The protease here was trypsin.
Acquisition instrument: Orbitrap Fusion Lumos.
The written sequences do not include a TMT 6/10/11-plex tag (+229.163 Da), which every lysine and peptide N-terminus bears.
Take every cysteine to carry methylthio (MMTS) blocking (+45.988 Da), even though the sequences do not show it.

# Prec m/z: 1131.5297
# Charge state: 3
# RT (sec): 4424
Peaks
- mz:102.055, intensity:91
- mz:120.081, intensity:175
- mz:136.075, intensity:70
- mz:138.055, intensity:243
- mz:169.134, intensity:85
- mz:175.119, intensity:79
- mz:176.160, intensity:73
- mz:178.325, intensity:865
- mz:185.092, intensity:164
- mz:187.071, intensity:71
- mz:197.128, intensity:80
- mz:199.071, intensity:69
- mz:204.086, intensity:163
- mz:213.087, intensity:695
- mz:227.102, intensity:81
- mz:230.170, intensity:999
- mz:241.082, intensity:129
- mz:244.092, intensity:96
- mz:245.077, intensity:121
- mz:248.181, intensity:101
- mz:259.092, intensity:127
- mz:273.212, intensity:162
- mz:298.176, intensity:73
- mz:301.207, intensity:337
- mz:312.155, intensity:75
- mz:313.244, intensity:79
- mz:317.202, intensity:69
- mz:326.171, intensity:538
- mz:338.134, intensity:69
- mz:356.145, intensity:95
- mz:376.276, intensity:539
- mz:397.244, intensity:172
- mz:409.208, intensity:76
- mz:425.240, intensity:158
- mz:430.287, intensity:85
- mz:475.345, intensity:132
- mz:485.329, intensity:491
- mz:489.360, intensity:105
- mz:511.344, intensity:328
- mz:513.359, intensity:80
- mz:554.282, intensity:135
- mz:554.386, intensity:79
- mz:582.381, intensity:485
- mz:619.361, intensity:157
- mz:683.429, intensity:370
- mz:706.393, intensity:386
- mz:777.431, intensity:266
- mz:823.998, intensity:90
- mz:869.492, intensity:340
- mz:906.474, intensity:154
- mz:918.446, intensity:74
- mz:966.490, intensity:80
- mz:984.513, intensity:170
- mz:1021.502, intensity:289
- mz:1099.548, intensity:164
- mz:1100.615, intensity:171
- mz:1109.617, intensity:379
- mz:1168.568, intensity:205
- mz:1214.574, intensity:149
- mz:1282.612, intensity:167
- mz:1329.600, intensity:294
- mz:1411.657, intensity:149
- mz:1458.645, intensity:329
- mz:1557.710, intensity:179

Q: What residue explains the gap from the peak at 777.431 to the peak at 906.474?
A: For a gap of 129.043, the match is glutamate (E), with residue mass 129.043.

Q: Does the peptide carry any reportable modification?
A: No, none to report.

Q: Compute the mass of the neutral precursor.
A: M = (m/z − 1.00728) × 3 = 3391.567 Da.

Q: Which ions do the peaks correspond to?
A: 102.055 [immonium E]; 120.081 [immonium F]; 169.134 [int(VP-CO)]; 185.092 [int(PD-CO)]; 187.071 [int(GE)]; 197.128 [int(VP)]; 213.087 [int(PD)]; 230.170 [intact tag]; 244.092 [y2-H2O]; 245.077 [y2-NH3]; 273.212 [a1]; 301.207 [b1]; 312.155 [int(VPD)]; 326.171 [int(EVP)]; 425.240 [int(VPDL)]; 511.344 [b3]; 554.282 [int(PDLVE)]; 554.386 [a4]; 582.381 [b4]; 619.361 [y3]; 683.429 [b5]; 706.393 [y4]; 777.431 [y5]; 869.492 [b7]; 906.474 [y6]; 918.446 [y14++]; 984.513 [b8]; 1021.502 [y7]; 1099.548 [b9]; 1168.568 [y8]; 1214.574 [b10]; 1282.612 [y9]; 1329.600 [b11]; 1411.657 [y10]; 1458.645 [b12]; 1557.710 [b13]

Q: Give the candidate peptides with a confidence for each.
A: {"APLATGEDDDDEVPDLVENFDEASKNE": "99%"}

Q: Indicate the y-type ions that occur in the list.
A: y3, y4, y5, y6, y7, y8, y9, y10 and y14.

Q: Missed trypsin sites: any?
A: 1, namely after K25.